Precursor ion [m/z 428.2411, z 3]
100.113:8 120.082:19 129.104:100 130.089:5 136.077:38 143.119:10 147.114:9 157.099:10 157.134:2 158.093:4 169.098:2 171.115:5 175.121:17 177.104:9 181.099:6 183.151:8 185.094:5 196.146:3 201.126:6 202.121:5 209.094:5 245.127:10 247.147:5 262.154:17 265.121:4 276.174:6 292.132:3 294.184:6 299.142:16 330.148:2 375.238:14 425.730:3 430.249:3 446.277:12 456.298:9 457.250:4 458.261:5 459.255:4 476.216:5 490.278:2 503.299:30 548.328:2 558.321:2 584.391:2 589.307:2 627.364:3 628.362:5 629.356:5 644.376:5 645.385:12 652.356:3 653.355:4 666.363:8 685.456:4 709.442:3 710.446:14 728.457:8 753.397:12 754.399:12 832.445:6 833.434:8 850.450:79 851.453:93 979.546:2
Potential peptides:
1) VGFKPSYGAISR as its M+1 isotope, good
2) KFVGAANYREK, speculative
More than one peptide fits the precursor and some of the fragments.
Modified residues: none; Calculated monoisotopic mass: 1280.6877 Da; Explained intensity: 70%; Bond coverage: 9 of 11
Explained peaks under the best match: 129.104: a2, 851.453: y8 13C, 850.450: y8, 136.077: immonium Y, 503.299: y5, 120.082: immonium F, 175.121: y1, 262.154: y2, 375.238: y3, 754.399: y7 13C, 753.397: y7, 446.277: y4, 245.127: y2-17, 157.099: b2, 666.363: y6, 201.126: internal IS, 832.445: y8-18, 276.174: a3, 476.216: internal PSYGA, 185.094: internal PS, 158.093: y1-17, 425.730: y8^2, 430.249: internal GFKP, 292.132: internal YGA, 589.307: internal PSYGAI

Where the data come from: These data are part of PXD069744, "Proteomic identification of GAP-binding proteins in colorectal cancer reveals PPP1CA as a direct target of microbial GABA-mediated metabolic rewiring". Species sampled: Homo sapiens. The proteins underwent trypsin digestion. Peptides were fragmented with HCD and the spectra were recorded on Orbitrap Fusion Lumos.